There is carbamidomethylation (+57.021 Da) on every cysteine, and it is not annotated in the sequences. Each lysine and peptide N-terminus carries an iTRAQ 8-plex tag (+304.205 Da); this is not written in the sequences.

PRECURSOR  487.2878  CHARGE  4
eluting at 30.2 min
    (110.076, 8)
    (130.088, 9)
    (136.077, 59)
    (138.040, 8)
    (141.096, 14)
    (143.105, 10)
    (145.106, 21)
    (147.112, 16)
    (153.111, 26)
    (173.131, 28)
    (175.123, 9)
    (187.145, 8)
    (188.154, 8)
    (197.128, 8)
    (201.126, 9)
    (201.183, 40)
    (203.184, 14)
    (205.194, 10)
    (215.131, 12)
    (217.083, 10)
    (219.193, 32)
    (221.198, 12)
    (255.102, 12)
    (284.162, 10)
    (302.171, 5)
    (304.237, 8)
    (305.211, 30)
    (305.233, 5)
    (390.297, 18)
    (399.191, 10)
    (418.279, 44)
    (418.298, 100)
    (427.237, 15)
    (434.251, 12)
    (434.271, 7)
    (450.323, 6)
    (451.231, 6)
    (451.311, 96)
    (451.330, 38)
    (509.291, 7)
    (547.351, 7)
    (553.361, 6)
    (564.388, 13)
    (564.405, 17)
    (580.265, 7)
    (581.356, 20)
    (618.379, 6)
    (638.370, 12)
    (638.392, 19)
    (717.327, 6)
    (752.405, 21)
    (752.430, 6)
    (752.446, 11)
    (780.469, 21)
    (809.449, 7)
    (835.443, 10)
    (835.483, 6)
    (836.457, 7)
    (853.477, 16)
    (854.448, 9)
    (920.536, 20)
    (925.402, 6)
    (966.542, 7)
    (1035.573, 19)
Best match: IYGNTLSISEIK
Estimated confidence: very high, 99%
Modified residues: only the fixed ones; Explained intensity: 40%; Cleavages seen: 9 of 11; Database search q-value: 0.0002; Order not fixed by the main ion series: S7-I8, S9-E10
Assignments: 418.298 = b1, 451.311 = y1, 136.077 = Imm-Y, 780.469 = y4, 581.356 = b2, 638.392 = b3, 1035.573 = b7-H2O, 390.297 = a1, 564.405 = y2, 853.477 = b5, 284.162 = int TLS-H2O, 547.351 = y7 2+, 836.457 = b5-NH3, 966.542 = b6, 752.430 = b4, 553.361 = a2, 302.171 = int TLS

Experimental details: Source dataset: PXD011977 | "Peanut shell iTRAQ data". The sample material stems from Arachis hypogaea. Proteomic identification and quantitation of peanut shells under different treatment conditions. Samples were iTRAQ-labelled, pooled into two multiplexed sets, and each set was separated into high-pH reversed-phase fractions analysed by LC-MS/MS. Recorded for this sample: run type: fraction series; material: shell; extract: high-pH reversed-phase peptide fraction; itraq channels: mixed treatment conditions. Enzymatic digestion was performed using trypsin. Data acquired on TripleTOF 5600.